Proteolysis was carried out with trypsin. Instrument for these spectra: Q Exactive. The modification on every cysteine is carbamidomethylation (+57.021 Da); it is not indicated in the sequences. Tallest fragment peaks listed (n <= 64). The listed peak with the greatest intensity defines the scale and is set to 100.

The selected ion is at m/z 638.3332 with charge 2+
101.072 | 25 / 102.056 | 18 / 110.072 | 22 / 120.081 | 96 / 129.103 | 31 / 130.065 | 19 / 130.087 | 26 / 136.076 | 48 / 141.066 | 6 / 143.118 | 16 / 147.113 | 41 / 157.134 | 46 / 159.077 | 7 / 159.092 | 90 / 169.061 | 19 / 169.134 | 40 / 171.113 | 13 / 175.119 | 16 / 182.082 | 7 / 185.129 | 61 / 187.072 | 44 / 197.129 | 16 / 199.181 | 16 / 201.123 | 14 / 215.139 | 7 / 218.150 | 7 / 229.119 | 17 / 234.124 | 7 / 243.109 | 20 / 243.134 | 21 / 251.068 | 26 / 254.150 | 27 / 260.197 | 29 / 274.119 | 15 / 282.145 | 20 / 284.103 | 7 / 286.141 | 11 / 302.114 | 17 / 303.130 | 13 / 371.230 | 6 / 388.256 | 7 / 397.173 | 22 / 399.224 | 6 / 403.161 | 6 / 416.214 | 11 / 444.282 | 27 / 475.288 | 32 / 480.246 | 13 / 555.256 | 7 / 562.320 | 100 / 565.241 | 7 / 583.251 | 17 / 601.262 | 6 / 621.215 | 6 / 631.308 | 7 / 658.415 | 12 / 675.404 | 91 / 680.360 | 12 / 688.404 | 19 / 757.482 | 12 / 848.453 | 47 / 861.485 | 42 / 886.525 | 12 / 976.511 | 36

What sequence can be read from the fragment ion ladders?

In neutral form, the 2+ precursor at m/z 638.3332 has a mass of 1274.652 Da.

In the y series, reading runs from the C-terminus and begins at water plus a proton (19.018):
y1 147.113: +128.095 = K
y2 260.197: +113.084 = L/I
y3 388.256: +128.059 = Q
y4 475.288: +87.032 = S
y5 562.320: +87.032 = S
y6 675.404: +113.084 = L/I
y7 861.485: +186.081 = W
y8 976.511: +115.026 = D
From the end of the y ladder to the whole peptide (MH+): 299.15 = possibly L/I + W (order not shown)

b ions, from the N-terminus, starting at a proton (1.007):
b(n) 187.072: +186.065 = possibly W, or A + D, or E + G (order not shown)
b(n) 601.262: +414.190 = an unread stretch

The complement of y 976.511 lies 113.08 from b 187.072: L/I

Result: {186.065}LDWLSSQLK, incomplete where a mass is shown. L = Leu or Ile.

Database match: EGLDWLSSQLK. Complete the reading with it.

186.065 = EG (calculated 186.064)
Total: 1274.651 Da calculated, 1274.652 Da from the precursor.

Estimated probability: 0.99
Peak assignments: 101.072 is Imm-Q, 102.056 is a1, 129.103 is y1-H2O, 130.087 is y1-NH3, 143.118 is internal-GL-CO, 147.113 is y1, 159.077 is a2, 159.092 is Imm-W, 169.061 is b2-H2O, 171.113 is internal-GL, 187.072 is b2, 201.123 is internal-LS, 229.119 is internal-LD, 260.197 is y2, 274.119 is internal-DW-CO, 282.145 is b3-H2O, 286.141 is internal-GLD, 302.114 is internal-DW, 303.130 is internal-SSQ, 371.230 is y3-NH3, 388.256 is y3, 397.173 is b4-H2O, 416.214 is internal-LSSQ, 475.288 is y4, 480.246 is y8-NH3 2+, 562.320 is y5, 583.251 is b5-H2O, 601.262 is b5, 675.404 is y6, 861.485 is y7, 976.511 is y8